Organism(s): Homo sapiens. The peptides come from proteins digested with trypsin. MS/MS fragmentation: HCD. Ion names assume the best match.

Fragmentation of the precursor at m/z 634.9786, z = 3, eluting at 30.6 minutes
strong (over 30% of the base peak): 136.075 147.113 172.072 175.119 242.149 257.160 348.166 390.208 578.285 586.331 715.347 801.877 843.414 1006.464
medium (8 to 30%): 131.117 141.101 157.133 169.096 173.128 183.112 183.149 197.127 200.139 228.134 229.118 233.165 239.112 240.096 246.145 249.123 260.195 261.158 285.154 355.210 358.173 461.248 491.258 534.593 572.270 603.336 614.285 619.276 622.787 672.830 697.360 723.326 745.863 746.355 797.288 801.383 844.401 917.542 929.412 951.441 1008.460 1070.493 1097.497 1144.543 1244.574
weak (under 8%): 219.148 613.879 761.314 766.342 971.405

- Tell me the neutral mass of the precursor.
  Using (m/z − 1.00728) × 3, the mass is 1901.914 Da.

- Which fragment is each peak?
  y1 +R: 175.119
y4 +STQ: 491.258
y5 +S: 578.285
y6 +H: 715.347
y6^2: 358.173
y7 +Q: 843.414
y8 +Y: 1006.464
y9^2 +H: 572.270
y10 +T: 1244.574
y10^2: 622.787
y12^2 +FV: 745.863
b2 +[+43.0058]-GA: 172.072
b3 +I: 285.154
y10-NH3^2: 614.285
y13-NH3^2: 801.383
a3: 257.160
internal TH: 239.112
internal IQ: 242.149
immonium Y: 136.075

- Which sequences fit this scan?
  [+43.0058]-GAIQFVTHYQHSSTQR (prob. 99%)

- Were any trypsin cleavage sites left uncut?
  Zero.